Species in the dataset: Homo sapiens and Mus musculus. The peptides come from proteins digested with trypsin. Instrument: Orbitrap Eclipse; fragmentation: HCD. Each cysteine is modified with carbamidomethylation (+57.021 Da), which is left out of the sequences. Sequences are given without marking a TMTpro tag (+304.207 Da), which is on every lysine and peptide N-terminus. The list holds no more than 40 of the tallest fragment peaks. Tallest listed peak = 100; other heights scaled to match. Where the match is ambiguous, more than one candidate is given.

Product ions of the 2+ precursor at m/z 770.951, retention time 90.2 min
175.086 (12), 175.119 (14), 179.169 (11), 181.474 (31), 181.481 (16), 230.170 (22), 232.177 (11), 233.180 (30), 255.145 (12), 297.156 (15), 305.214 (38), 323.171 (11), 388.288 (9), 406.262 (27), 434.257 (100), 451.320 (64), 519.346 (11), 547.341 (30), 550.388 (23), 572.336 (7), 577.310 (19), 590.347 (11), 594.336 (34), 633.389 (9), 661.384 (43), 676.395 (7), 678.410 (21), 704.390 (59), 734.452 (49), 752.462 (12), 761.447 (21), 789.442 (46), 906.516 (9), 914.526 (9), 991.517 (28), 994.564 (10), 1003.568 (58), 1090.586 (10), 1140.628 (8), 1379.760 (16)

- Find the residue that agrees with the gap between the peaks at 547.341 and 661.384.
  The observed gap, 114.043, agrees with the residue mass of asparagine (N), 114.043.

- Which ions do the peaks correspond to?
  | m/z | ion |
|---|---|
| 451.320 | y1 |
| 550.388 | y2 |
| 752.462 | y3 |
| 994.564 | y5 |
| 434.257 | b1 |
| 547.341 | b2 |
| 661.384 | b3 |
| 789.442 | b4 |
| 991.517 | b5 |
| 1090.586 | b6 |
| 734.452 | y3-H2O |
| 406.262 | a1 |
| 519.346 | a2 |
| 633.389 | a3 |
| 761.447 | a4 |
| 305.214 | tag ion |

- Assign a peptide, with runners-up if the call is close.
  EINQW[Oxidation]VK, probability 0.90